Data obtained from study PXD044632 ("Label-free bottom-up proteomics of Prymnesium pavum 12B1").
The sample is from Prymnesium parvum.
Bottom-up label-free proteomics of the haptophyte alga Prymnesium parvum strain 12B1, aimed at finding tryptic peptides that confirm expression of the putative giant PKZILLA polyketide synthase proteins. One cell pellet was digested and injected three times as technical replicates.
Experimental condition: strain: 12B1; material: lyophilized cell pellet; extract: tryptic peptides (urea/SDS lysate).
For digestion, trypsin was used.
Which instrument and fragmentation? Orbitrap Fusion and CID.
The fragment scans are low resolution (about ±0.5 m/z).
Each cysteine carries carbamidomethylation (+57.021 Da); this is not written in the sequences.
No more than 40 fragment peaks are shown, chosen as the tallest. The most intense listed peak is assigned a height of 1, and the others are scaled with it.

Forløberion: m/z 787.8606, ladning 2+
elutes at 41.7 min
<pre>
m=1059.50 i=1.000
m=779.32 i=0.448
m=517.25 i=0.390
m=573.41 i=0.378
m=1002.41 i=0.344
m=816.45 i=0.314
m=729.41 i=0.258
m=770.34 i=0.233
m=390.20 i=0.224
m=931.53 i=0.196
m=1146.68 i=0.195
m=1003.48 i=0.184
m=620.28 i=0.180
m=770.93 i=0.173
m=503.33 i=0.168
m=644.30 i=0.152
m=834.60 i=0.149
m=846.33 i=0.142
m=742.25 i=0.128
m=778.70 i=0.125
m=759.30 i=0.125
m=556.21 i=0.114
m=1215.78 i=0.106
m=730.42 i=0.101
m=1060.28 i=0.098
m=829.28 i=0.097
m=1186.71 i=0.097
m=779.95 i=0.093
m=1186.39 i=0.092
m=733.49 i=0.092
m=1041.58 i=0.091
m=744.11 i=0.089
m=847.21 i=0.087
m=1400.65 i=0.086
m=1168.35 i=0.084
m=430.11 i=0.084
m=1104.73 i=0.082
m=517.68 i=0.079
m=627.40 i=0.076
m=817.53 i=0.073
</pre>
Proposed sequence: ACQNVADSPELSQR (confidence 99%)
Molecular formula: C62H103N21O25S
Mass error: -5.6 ppm
Intensity explained: 51%
Protein match: Tetratricopeptide repeat protein 30 (AB1Y20_000279, A0AB34K5E6)
Position in protein: 131-144
Protein's organism: Prymnesium parvum
Labelled peaks:
- prec-H2O(2+), 779.32
- b5, 573.41
- y9, 1002.41
- y7, 816.45
- y6, 729.41
- y3, 390.20
- y8, 931.53
- y9 M+1, 1003.48
- y4, 503.33
- b6, 644.30
- b8, 846.33
- b7-NH3, 742.25
- b7, 759.30
- b5-NH3, 556.21
- y6 M+1, 730.42
- b8-NH3, 829.28
- b8 M+1, 847.21
- b13, 1400.65
- b6-NH3, 627.40
- y7 M+1, 817.53